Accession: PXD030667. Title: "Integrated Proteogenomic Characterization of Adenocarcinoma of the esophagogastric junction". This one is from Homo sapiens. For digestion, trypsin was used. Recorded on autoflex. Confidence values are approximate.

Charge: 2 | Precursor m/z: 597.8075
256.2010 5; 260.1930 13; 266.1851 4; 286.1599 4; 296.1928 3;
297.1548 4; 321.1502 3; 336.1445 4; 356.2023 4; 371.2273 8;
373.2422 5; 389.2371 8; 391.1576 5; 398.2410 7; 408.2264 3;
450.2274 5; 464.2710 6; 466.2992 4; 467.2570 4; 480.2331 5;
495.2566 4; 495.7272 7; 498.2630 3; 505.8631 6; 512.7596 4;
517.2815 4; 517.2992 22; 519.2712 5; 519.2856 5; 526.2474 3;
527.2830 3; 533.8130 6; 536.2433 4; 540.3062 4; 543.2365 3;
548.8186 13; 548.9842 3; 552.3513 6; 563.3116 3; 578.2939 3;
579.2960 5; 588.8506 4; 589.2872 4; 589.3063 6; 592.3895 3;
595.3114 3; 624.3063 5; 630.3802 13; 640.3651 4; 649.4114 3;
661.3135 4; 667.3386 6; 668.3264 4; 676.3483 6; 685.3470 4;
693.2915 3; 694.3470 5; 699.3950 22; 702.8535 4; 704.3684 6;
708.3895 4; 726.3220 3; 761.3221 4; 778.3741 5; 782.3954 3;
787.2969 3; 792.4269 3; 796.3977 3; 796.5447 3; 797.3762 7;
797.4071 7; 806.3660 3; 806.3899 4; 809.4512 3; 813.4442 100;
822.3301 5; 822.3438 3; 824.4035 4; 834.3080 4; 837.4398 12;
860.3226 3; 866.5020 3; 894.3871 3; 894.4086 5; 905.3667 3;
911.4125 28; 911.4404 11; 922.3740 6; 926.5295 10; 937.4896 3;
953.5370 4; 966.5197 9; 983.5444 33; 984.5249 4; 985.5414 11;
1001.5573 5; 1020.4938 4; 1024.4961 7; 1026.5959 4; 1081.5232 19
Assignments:
mz,ion
260.1930,y2 +LK
389.2371,y3 +E
517.2992,y4 +Q
630.3802,y5 +L
797.3762,y6 +S[Phospho]
911.4125,y7 +N
1024.4961,y8 +I
512.7596,y8++
1081.5232,y9 +G
398.2410,b4
806.3899,b7 +S[Phospho]LQ
371.2273,y3-H2O
699.3950,y6-H3PO4
813.4442,y7-H3PO4
894.3871,y7-NH3
926.5295,y8-H3PO4
983.5444,y9-H3PO4
266.1851,b3-H2O
467.2570,b5-H3PO4
708.3895,b7-H3PO4
837.4398,b8-H3PO4
256.2010,a3
548.8186,p-H3PO4++
589.3063,p-NH3++
Candidates:
1) LGINS[Phospho]LQELK	high, 99%
PTMs: phosphorylation on S5; Formula: C49H88N13O19P; Calculated monoisotopic mass: 1193.6057 Da; Precursor error: -4.4 ppm; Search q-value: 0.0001; Protein's organism: Homo sapiens; Residues whose order the peaks leave open: L9-K10